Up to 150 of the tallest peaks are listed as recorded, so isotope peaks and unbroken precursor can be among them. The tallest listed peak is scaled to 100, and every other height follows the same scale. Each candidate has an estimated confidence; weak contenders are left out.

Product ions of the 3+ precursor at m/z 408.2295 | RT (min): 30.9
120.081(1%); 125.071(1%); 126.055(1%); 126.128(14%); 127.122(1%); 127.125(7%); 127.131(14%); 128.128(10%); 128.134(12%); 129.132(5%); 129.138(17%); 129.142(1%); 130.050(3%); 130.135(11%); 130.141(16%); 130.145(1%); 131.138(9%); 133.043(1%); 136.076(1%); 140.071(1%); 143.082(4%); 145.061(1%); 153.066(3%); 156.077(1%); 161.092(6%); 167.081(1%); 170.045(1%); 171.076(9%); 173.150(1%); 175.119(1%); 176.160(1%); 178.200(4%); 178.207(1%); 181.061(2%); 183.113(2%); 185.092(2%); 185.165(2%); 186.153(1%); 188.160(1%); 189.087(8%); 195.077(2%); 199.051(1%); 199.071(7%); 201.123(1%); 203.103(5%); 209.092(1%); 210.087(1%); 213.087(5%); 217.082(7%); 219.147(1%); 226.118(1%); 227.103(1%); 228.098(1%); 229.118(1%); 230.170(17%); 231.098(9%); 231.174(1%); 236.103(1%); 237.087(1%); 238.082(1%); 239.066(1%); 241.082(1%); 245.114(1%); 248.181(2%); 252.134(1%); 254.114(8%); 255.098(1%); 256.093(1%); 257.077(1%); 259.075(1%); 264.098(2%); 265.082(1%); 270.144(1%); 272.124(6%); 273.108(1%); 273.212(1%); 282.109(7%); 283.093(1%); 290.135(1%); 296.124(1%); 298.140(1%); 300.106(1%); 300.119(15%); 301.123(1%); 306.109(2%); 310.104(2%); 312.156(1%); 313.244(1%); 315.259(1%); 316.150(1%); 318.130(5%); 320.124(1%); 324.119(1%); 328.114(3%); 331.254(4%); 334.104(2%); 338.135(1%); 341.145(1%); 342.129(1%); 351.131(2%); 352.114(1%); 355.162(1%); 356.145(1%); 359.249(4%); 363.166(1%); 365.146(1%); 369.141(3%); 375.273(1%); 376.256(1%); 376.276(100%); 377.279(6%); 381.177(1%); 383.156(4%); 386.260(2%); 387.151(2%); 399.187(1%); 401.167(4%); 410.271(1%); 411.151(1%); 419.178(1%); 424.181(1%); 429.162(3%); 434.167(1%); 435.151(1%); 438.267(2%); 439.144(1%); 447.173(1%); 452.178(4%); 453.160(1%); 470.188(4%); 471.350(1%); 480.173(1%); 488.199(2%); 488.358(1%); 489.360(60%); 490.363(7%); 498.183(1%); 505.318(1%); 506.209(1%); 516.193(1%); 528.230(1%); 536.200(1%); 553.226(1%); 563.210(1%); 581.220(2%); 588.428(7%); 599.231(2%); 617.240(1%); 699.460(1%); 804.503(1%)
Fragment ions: 376.276 y1+, 489.360 y2+, 588.428 y3+, 804.503 y5+, 189.087 b2+, 290.135 b3+, 419.178 b4+, 506.209 b5+, 359.249 y1-NH3+, 471.350 y2-H2O+, 699.460 y4-H2O+, 171.076 b2-H2O+, 272.124 b3-H2O+, 401.167 b4-H2O+, 488.199 b5-H2O+, 617.240 b6-H2O+, 161.092 a2+, 199.071 internal-ES-H2O, 201.123 internal-EV-CO, 203.103 internal-TE-CO, 213.087 internal-TE-H2O, 217.082 internal-ES, 229.118 internal-EV, 231.098 internal-TE, 298.140 internal-SEV-H2O, 300.119 internal-STE-H2O, 316.150 internal-SEV, 318.130 internal-STE, 447.173 internal-TESE, 230.170 cleaved tag, 126.128 tag reporter, 127.122 tag reporter, 127.125 tag reporter, 127.131 tag reporter, 128.128 tag reporter, 128.134 tag reporter, 129.132 tag reporter, 129.138 tag reporter, 129.142 tag reporter, 130.135 tag reporter, 130.141 tag reporter, 130.145 tag reporter, 131.138 tag reporter, 231.174 cleaved tag isotope, 301.123 internal-STE-H2O isotope, 377.279 y1+ isotope, 490.363 y2+ isotope
Likeliest peptide: TSTESEVLK[TMT6plex] [secure, 99%]
Precursor mass error: +0.9 ppm
Explained intensity: 74%
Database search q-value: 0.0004
Organism: Mus musculus
Stretches of unproven order: T1-S2

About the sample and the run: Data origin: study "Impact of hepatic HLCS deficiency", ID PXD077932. Species sampled: Mus musculus. Peptides were produced with trypsin as the protease. The instrument was Orbitrap Fusion Lumos, and the fragmentation method was HCD.